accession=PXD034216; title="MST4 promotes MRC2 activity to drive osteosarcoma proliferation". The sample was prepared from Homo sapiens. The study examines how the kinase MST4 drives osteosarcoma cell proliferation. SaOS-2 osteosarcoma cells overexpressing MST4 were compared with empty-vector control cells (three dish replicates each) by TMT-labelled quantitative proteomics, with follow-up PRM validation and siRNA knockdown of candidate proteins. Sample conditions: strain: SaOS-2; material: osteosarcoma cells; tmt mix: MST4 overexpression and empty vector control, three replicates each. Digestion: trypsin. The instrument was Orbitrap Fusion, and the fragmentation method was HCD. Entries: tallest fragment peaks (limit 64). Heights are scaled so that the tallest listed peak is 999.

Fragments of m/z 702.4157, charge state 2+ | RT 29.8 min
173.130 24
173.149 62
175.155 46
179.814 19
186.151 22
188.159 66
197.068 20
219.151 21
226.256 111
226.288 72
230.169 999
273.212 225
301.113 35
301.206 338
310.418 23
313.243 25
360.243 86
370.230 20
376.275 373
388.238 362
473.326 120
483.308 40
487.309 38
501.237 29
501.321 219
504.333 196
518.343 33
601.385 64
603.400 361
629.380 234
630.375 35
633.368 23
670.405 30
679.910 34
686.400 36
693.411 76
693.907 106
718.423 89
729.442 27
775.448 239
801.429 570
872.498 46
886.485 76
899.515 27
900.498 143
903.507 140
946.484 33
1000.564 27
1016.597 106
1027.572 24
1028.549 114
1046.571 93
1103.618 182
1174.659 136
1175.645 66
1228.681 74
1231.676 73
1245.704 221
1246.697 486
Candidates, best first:
1. (tmt)-ASLQGDVQK(tmt): 0.99
Calculated monoisotopic mass: 1402.8186 Da | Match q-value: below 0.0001 | From protein: Kinetochore protein NDC80 homolog (NDC80, O14777)
Marked peaks: 230.169: tag ion, 273.212: a_1, 301.113: int QGD, 301.206: b_1, 360.243: a_2, 370.230: b_2-H2O, 376.275: y_1, 388.238: b_2, 473.326: a_3, 483.308: b_3-H2O, 487.309: y_2-NH3, 501.321: b_3, 504.333: y_2, 601.385: a_4, 603.400: y_3, 629.380: b_4, 686.400: b_5, 693.411: precursor-H2O^2+, 693.907: precursor-NH3^2+, 718.423: y_4, 775.448: y_5, 801.429: b_6, 872.498: a_7, 886.485: y_6-NH3, 900.498: b_7, 903.507: y_6, 1000.564: a_8, 1016.597: y_7, 1028.549: b_8, 1103.618: y_8